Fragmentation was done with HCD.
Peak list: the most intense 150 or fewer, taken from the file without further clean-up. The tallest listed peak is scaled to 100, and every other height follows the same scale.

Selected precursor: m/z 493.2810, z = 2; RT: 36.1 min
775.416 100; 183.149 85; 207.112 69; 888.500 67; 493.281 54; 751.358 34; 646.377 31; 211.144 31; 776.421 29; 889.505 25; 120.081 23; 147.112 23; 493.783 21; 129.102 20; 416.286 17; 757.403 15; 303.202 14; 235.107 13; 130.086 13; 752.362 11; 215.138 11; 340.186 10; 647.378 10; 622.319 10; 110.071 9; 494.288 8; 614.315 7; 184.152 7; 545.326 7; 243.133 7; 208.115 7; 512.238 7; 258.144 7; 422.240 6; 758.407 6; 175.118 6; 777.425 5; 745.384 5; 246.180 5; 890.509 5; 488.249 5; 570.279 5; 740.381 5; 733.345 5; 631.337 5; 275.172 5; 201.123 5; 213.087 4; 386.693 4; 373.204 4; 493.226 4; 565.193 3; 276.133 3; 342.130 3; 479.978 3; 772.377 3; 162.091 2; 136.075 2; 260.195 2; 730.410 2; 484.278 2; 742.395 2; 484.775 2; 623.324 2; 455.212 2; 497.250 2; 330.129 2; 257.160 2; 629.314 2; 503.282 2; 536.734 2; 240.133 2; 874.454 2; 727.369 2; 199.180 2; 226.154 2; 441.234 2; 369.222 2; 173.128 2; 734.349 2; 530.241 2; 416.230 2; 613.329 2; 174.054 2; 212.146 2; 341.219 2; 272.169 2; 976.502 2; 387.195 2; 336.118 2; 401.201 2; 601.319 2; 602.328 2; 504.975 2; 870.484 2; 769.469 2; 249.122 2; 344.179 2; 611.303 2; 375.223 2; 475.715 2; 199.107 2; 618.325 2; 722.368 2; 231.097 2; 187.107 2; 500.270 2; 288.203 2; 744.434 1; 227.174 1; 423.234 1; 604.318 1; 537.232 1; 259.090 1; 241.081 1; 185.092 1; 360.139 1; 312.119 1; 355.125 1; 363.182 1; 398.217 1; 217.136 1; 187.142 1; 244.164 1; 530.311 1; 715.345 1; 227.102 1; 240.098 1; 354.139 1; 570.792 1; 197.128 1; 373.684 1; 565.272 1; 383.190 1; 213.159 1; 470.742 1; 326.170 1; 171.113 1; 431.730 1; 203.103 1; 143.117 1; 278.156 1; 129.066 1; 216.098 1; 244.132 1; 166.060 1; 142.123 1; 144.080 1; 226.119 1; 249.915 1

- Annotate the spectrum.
  147.112 y1 +K, 246.180 y2 +V, 303.202 y3 +G, 416.286 y4 +L, 545.326 y5 +E, 646.377 y6 +T, 775.416 y7 +E, 888.500 y8 +L, 211.144 b2 +PL, 340.186 b3 +E, 441.234 b4 +T, 570.279 b5 +E, 740.381 b7 +LG, 129.102 y1-H2O, 130.086 y1-NH3, 757.403 y7-H2O, 870.484 y8-H2O, 722.368 b7-H2O, 183.149 a2, 484.278 p-H2O²⁺, 493.281 p²⁺, 143.117 LG-CO internal, 171.113 LG internal, 203.103 ET-CO internal, 213.087 ET-H2O internal, 215.138 LE-CO internal, 231.097 ET internal, 243.133 LE internal, 326.170 LET-H2O internal, 342.130 ETE-H2O internal, 344.179 LET internal, 360.139 ETE internal, 401.201 TELG internal, 184.152 a2+i, 212.146 b2+i, 484.775 p-H2O²⁺+i, 493.783 p²⁺+i, 494.288 p²⁺+2i, 647.378 y6+i, 758.407 y7-H2O+i, 776.421 y7+i, 777.425 y7+2i, 889.505 y8+i, 890.509 y8+2i

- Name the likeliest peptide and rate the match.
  {"PLETELGVK": "99%"}